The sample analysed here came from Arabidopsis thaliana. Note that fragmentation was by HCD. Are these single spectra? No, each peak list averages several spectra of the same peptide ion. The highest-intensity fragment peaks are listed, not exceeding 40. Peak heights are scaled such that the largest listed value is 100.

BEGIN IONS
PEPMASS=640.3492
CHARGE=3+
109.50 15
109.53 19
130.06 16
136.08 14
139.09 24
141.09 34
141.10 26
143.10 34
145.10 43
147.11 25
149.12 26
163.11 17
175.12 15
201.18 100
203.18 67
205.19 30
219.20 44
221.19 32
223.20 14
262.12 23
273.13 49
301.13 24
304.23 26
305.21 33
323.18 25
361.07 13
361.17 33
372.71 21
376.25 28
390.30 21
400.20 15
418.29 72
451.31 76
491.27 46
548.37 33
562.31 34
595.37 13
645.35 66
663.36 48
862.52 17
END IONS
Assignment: (itraq8)-ADATVAADGSGTFK(itraq8)
Probability: 0.90
Modifications: an iTRAQ 8-plex tag on the N-terminus and an iTRAQ 8-plex tag on K14
Formula: C69[13C]14H135N21[15N]2O28
Theoretical neutral mass: 1918.0257 Da
From protein: Pectinesterase/pectinesterase inhibitor 3 (PME3, O49006)
Residues: 280-293
Residues whose order the peaks leave open: V5-F13
Fragment assignments: 305.21: whole tag, 376.25: b(1), 451.31: y(1), 491.27: b(2), 562.31: b(3), 645.35: b(4)-H2O, 663.36: b(4)